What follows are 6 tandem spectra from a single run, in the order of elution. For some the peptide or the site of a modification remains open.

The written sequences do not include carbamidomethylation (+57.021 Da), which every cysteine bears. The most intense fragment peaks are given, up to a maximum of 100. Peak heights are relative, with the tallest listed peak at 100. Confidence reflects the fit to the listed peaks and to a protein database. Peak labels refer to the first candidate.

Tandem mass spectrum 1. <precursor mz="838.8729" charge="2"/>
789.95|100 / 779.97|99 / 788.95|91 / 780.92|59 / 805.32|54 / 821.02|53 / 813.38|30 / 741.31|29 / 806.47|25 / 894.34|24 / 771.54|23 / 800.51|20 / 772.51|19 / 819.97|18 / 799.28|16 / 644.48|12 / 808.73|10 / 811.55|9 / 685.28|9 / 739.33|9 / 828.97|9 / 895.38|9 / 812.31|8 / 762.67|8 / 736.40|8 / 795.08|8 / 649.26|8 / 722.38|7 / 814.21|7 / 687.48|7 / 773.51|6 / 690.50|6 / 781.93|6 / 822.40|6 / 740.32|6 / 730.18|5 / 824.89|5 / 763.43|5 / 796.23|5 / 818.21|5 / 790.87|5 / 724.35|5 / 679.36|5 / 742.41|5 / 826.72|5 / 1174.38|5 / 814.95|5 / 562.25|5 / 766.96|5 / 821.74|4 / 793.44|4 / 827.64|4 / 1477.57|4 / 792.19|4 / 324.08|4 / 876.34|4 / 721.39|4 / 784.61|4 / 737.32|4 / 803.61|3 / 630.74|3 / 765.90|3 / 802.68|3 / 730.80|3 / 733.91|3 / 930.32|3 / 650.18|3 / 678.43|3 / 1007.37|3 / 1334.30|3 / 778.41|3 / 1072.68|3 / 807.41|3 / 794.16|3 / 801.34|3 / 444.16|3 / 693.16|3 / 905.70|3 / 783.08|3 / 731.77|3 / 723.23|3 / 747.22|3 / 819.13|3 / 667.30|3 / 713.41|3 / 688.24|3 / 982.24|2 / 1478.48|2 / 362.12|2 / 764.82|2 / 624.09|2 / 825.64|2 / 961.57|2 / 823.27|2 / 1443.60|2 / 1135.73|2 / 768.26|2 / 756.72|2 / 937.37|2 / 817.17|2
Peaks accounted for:
362.12	y(3)
562.25	y(5)
649.26	y(6)
736.40	y(7)
894.34	y(9)
1477.57	y(14)
739.33	y(14) 2+
1443.60	b(14)
685.28	b(7)-H3PO4
822.40	b(8)-H2O
930.32	b(10)-H3PO4
789.95	precursor-H3PO4 2+
650.18	y(6) M+1
737.32	y(7) M+1
895.38	y(9) M+1
1478.48	y(14) M+1
Proposed sequence: AQSTDS[+79.9663]LGTSSSLQSK
Posterior probability: 0.75
Alternatives: AQS[+79.9663]TDSLGTSSSLQSK (confidence 0.15); AQST[+79.9663]DSLGTSSSLQSK (confidence 0.10)
Positional isomers that this scan does not fully resolve.
Taxon: Mus musculus
Precursor neutral mass: 1675.731 Da

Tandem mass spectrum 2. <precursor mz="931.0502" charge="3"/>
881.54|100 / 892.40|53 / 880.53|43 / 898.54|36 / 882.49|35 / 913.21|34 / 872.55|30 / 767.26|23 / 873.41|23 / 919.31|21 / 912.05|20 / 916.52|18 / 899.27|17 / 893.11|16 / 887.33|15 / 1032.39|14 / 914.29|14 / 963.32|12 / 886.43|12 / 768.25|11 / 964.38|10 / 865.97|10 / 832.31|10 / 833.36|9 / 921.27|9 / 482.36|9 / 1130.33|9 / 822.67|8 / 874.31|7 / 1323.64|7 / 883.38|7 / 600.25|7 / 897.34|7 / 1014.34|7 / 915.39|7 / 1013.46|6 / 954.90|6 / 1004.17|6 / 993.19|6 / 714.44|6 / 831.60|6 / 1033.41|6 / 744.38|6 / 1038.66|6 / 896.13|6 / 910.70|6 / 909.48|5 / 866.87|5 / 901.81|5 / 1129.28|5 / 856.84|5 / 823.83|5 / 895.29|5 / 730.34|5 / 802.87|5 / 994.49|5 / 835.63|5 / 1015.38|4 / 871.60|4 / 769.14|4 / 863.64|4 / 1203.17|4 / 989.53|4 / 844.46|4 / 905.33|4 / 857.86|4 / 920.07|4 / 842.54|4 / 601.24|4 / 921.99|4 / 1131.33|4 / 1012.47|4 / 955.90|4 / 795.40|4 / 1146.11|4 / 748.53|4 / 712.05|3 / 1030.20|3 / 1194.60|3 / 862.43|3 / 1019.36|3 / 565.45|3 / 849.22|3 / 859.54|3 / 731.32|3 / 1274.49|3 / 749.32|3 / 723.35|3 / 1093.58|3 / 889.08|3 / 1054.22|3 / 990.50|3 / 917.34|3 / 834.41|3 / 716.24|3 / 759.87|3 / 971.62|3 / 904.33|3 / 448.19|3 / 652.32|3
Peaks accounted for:
600.25	y(5)
767.26	y(6)
482.36	y(8) 2+
832.31	y(15) 2+
880.53	y(16) 2+
716.24	b(8)
1032.39	b(11)
994.49	y(9)-H3PO4
913.21	b(10)-H2O
865.97	b(19)-H3PO4 2+
963.32	y(8) or b(20) 2+
898.54	precursor-H3PO4 3+
914.29	b(10)-H2O M+1
1033.41	b(11) M+1
Proposed sequence: DAEAGGSQSQTPGSTAS[+79.9663]SEPVS[+79.9663]PVQEK
Posterior probability: 0.35
Alternatives: DAEAGGSQSQTPGSTASS[+79.9663]EPVS[+79.9663]PVQEK (confidence 0.20); DAEAGGSQSQTPGST[+79.9663]ASSEPVS[+79.9663]PVQEK (confidence 0.15); DAEAGGSQSQTPGS[+79.9663]TASSEPVS[+79.9663]PVQEK (confidence 0.10); another sequence or form (confidence 0.20)
Positional isomers that this scan does not fully resolve.
Taxon: Mus musculus
Precursor neutral mass: 2790.129 Da

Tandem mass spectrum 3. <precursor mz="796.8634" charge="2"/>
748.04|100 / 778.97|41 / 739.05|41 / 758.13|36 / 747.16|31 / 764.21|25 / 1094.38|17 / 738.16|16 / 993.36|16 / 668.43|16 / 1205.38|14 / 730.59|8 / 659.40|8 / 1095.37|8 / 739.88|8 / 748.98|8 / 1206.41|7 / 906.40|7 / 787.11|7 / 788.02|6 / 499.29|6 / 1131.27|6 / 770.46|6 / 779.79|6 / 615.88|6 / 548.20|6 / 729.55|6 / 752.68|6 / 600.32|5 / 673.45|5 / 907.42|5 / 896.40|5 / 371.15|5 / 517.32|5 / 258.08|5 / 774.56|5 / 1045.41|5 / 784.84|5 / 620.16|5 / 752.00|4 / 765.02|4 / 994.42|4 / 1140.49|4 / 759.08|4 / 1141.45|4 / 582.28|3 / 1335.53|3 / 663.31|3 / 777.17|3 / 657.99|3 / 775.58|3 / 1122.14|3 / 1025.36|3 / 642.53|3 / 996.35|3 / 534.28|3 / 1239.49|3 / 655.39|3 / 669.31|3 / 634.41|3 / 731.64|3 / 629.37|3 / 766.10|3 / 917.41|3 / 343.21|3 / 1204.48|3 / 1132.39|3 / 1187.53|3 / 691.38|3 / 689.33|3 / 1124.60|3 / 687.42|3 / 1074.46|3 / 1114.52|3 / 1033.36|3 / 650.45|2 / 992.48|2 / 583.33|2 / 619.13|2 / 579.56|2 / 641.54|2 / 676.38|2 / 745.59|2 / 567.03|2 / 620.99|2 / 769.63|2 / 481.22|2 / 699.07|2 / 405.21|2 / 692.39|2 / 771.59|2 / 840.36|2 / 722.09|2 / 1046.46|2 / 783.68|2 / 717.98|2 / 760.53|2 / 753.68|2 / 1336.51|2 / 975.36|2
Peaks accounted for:
548.20	y(4)
676.38	y(5)
906.40	y(7)
993.36	y(8)
1094.38	y(9)
1335.53	y(11)
668.43	y(11) 2+
258.08	b(3)
371.15	b(4)
499.29	b(5)
600.32	b(6)
687.42	b(7)
917.41	b(9)
1045.41	b(10)
975.36	y(8)-H2O
996.35	y(9)-H3PO4
1124.60	y(10)-H3PO4
1204.48	y(10)-H2O
1205.38	y(10)-NH3
481.22	b(5)-H2O
582.28	b(6)-H2O
770.46	b(8)-H2O
1114.52	b(11)-H2O
343.21	a(4)
659.40	a(7) or y(11)-H2O 2+
748.04	precursor-H3PO4 2+
771.59	b(8)-H2O M+1
994.42	y(8) M+1
1046.46	b(10) M+1
1095.37	y(9) M+1
1206.41	y(10)-NH3 M+1
Proposed sequence: TGVIQTSTEQSFS[+79.9663]K
Posterior probability: 0.85
Alternatives: TGVIQTSTEQS[+79.9663]FSK (confidence 0.15)
Positional isomers that this scan does not fully resolve.
Elemental formula: C64H106N17O28P
Taxon: Mus musculus
Precursor neutral mass: 1591.712 Da

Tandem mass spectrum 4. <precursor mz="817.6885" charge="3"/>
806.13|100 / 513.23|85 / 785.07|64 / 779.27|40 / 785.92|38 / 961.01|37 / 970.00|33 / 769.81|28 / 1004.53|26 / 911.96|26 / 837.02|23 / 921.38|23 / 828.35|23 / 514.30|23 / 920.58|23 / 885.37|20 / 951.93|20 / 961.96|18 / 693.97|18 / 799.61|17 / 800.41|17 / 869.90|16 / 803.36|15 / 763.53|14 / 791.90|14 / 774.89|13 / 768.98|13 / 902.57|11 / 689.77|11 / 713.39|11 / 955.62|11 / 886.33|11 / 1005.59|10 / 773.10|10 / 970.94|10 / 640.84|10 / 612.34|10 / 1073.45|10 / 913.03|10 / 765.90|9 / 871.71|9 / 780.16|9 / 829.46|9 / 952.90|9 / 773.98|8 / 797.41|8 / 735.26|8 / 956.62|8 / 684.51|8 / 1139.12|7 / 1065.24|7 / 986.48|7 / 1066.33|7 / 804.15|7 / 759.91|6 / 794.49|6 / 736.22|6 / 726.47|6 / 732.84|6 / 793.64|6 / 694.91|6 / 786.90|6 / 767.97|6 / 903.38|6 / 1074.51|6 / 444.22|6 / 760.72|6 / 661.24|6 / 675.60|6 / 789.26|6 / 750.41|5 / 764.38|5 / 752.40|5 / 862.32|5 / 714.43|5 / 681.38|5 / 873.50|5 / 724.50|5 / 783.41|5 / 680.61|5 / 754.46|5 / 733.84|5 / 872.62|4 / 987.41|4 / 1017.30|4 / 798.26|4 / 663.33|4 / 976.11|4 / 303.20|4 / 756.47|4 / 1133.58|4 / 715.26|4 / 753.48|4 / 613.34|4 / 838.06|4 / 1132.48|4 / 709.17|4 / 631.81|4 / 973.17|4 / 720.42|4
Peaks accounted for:
303.20	y(2)
513.23	y(4)
612.34	y(5)
713.39	y(6)
828.35	y(7)
885.37	y(8)
986.48	y(9)
1073.45	y(10)
693.97	y(13) 2+
1065.24	b(9)
689.77	b(12) 2+
869.90	b(16) 2+
970.00	b(18) 2+
640.84	b(12)-H3PO4 2+
774.89	b(14)-H2O 2+
763.53	b(15)-H3PO4 2+
803.36	b(15)-H2O 2+
961.01	b(18)-H2O 2+
785.07	precursor-H3PO4 3+
514.30	y(4) M+1
613.34	y(5) M+1
714.43	y(6) M+1
829.46	y(7) M+1
886.33	y(8) M+1
987.41	y(9) M+1
1074.51	y(10) M+1
Proposed sequence: SVSESHT[+79.9663]PCPSESTGDTVPLQR
Posterior probability: 0.40
Alternatives: S[+79.9663]VSESHTPCPSESTGDTVPLQR (confidence 0.30); SVSES[+79.9663]HTPCPSESTGDTVPLQR (confidence 0.15); SVS[+79.9663]ESHTPCPSESTGDTVPLQR (confidence 0.10)
Positional isomers that this scan does not fully resolve.
Taxon: Mus musculus
Precursor neutral mass: 2450.044 Da

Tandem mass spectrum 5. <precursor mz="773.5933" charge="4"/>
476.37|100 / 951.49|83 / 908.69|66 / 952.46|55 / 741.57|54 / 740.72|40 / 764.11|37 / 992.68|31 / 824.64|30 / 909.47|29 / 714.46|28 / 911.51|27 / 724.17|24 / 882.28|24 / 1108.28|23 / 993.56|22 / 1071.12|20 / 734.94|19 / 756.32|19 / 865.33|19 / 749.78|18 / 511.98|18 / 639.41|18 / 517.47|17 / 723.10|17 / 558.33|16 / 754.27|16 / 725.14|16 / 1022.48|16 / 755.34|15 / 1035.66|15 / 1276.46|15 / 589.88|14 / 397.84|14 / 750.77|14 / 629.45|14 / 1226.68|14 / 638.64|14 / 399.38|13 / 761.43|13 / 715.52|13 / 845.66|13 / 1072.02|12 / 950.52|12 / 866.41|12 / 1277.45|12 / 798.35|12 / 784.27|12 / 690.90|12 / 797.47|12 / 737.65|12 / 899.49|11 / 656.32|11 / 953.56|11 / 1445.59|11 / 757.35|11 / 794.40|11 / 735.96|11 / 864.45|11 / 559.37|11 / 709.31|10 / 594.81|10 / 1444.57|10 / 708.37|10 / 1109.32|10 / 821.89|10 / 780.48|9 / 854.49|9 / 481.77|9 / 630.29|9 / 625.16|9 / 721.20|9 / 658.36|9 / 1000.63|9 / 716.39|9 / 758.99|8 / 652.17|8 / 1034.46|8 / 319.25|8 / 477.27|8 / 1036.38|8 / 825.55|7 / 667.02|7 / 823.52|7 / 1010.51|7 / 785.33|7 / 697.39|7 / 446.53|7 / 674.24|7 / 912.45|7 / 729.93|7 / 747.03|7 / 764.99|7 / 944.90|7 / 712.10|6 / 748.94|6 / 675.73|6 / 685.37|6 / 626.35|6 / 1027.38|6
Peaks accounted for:
558.33	y(6)
629.45	y(7)
797.47	y(9)
399.38	y(9) 2+
854.49	y(10)
951.49	y(11)
476.37	y(11) 2+
1022.48	y(12)
511.98	y(12) 2+
824.64	y(18) 2+
908.69	y(20) 2+
992.68	y(22) 2+
625.16	b(6)
754.27	b(7)
882.28	b(8)
1108.28	b(10)
1276.46	b(12)
1444.57	b(14)
1035.66	b(20) 2+
1071.12	b(21) 2+
656.32	b(7)-H3PO4
784.27	b(8)-H3PO4
865.33	b(8)-NH3
1010.51	b(10)-H3PO4
785.33	b(8)-H3PO4 M+1
866.41	b(8)-NH3 M+1
952.46	y(11) M+1
1109.32	b(10) M+1
1277.45	b(12) M+1
1445.59	b(14) M+1
Proposed sequence: S[+79.9663]EGAAEEQPEPAPAPEQEAAAPGPAAGGEAPK
Posterior probability: 0.90
Elemental formula: C127H196N35O53P
Taxon: Mus musculus
Precursor neutral mass: 3090.344 Da

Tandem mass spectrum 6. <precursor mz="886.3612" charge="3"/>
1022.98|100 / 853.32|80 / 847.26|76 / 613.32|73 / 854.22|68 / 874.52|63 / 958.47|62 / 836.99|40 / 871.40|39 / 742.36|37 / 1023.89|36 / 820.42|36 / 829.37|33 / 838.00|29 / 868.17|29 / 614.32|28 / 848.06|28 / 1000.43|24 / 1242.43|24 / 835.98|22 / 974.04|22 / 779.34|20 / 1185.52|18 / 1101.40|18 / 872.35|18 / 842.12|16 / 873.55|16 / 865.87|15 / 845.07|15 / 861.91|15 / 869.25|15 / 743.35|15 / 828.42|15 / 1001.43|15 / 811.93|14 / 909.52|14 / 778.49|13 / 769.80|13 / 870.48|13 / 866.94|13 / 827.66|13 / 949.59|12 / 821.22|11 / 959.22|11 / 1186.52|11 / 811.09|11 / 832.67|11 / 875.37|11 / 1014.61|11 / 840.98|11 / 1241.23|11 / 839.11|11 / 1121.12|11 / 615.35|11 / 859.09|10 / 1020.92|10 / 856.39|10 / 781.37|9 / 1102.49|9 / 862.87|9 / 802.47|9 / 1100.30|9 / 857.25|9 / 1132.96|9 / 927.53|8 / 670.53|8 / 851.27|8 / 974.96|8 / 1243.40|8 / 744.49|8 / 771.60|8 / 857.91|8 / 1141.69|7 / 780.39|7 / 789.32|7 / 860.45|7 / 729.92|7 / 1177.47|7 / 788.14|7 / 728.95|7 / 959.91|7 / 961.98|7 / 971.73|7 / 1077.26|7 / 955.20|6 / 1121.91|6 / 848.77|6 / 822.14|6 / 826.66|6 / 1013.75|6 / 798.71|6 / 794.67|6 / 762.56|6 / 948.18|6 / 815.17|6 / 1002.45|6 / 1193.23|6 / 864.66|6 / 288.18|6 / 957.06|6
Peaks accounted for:
288.18	y(2)
613.32	y(5)
742.36	y(6)
871.40	y(7)
1000.43	y(8)
781.37	y(13) 2+
829.37	b(13) 2+
958.47	b(15) 2+
1022.98	b(16) 2+
1121.12	b(18) 2+
729.92	b(12)-H3PO4 2+
769.80	b(12)-H2O 2+
820.42	b(13)-H2O 2+
845.07	b(14)-H3PO4 2+
909.52	b(15)-H3PO4 2+
974.04	b(16)-H3PO4 2+
1193.23	b(20)-H3PO4 2+
1101.40	y(9) or y(18)-H2O 2+
1185.52	b(19) 2+ or y(10)-NH3
1242.43	b(10)-H3PO4 or b(20) 2+
853.32	precursor-H3PO4 3+
614.32	y(5) M+1
743.35	y(6) M+1
872.35	y(7) M+1
1001.43	y(8) M+1
Proposed sequence: YHHVNS[+79.9663]YDEDDTTEEEPVEIR
Posterior probability: 0.90
Elemental formula: C109H158N29O47P
Taxon: Mus musculus
Precursor neutral mass: 2656.062 Da

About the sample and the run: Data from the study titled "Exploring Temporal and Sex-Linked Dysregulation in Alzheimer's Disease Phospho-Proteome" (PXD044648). Species sampled: Mus musculus. The sample: material: hippocampus; time: 9 months of age; extract: TiO2-enriched phosphopeptides. Enzyme used for proteolysis: trypsin. The instrument was LTQ Orbitrap Elite, and the fragmentation method was CID. The fragment scans are low resolution (about ±0.5 m/z).